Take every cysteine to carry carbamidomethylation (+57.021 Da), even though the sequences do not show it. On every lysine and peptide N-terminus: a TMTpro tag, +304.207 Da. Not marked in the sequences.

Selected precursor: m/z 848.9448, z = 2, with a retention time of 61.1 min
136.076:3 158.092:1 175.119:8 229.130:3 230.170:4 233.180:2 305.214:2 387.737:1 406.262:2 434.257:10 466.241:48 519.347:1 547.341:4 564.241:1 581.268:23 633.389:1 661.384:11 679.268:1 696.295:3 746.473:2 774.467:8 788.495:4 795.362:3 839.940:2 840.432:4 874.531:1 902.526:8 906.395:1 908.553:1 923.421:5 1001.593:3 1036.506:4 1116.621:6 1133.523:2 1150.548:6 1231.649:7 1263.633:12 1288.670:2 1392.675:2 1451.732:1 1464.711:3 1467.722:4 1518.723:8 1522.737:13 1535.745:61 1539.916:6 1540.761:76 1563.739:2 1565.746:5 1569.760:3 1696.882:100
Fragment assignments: 175.119 y1 | 466.241 y4 | 581.268 y5 | 696.295 y6 | 795.362 y7 | 923.421 y8 | 1036.506 y9 | 1150.548 y10 | 1263.633 y11 | 434.257 b1 | 547.341 b2 | 661.384 b3 | 774.467 b4 | 902.526 b5 | 1001.593 b6 | 1116.621 b7 | 1231.649 b8 | 1288.670 b9 | 1451.732 b10 | 158.092 y1-NH3 | 229.130 y2-NH3 | 564.241 y5-NH3 | 679.268 y6-NH3 | 906.395 y8-NH3 | 1133.523 y10-NH3 | 406.262 a1 | 519.347 a2 | 633.389 a3 | 746.473 a4 | 874.531 a5 | 839.940 prec-H2O²⁺ | 840.432 prec-NH3²⁺ | 1696.882 prec | 136.076 Y immonium | 305.214 cleaved tag
Likeliest peptide: ELNIQVDDGYAR
Reliability: high
Modifications: only the fixed ones | Formula: C67[13C]7H118N18[15N]2O25 | Theoretical neutral mass: 1695.8753 Da | Intensity explained: 61% | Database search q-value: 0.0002 | Protein's organism: Rattus norvegicus | Measured neutral mass: 1695.875 Da | Stretches of unproven order: none

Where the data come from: Source species: Rattus norvegicus. Experimental condition: material: hippocampus; time: young adult (8 weeks old at start); tmt mix: ethanol gavage and water gavage rats; fraction: 16. Enzyme used for proteolysis: trypsin. Data acquired on Q Exactive HF.